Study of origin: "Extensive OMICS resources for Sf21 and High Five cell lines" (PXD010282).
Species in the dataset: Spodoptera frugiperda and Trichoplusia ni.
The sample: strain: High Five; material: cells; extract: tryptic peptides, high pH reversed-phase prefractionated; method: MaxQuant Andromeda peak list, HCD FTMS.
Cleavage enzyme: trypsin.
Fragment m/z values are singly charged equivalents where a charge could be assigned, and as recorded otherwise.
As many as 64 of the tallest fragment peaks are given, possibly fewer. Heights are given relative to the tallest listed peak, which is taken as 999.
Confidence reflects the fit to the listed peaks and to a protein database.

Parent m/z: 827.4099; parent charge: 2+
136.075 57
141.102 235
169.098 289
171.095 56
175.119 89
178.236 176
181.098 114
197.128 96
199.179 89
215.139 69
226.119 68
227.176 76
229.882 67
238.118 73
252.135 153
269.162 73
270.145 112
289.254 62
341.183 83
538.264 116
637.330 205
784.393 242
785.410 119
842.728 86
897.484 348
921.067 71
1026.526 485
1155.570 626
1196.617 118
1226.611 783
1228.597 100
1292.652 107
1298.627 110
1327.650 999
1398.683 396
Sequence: ASPATAEELFVEYAR (0.99)
Calculated mass: 1652.8046 Da | Explained intensity: 76% | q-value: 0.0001 | Protein's organism: Trichoplusia ni | Order not shown by the fragments: A1-P3, E12-A14
Matched peaks:
136.075	immonium Y
141.102	int. PA-CO
169.098	int. PA
175.119	y1
238.118	b3-H2O
252.135	int. PAT-H2O
270.145	int. PAT
341.183	int. PATA
538.264	y4
637.330	y5
784.393	y6
897.484	y7
1026.526	y8
1155.570	y9
1226.611	y10
1327.650	y11
1398.683	y12